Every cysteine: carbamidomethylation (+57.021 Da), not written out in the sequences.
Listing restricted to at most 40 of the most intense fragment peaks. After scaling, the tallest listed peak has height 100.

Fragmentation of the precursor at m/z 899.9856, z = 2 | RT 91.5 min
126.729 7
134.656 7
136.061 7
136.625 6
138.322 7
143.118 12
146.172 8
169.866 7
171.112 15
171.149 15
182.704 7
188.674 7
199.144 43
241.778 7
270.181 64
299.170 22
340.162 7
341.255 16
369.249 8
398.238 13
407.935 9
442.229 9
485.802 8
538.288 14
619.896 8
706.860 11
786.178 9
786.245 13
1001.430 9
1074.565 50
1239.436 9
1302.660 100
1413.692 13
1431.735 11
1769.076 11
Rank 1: VVAVQPMPQNVNVTFR 0.90
PTMs: none; Elemental formula: C80H131N23O22S; Calculated monoisotopic mass: 1797.9560 Da; Explained intensity: 68%; Cleavages seen: 5 of 15; Source protein: Starch-binding domain-containing protein 1 (stbd1, A0A671W389); Precursor neutral mass: 1797.957 Da; Order not fixed by the main ion series: P6-M7, P8-R16
What each peak is:
1074.565,y9
1302.660,y11
199.144,b2
270.181,b3
369.249,b4
1413.692,y12-NH3
706.860,y12-H2O++
171.149,a2
341.255,a4
143.118,internal VA-CO
171.112,internal VA
299.170,internal AVQ
340.162,internal PQN
398.238,internal VAVQ

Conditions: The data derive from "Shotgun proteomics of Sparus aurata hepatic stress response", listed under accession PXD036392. The sample under study is from Sparus aurata. Sample details: material: liver; trial: overcrowding; time: 54 days. The digestion used trypsin. The measurements were made on Q Exactive.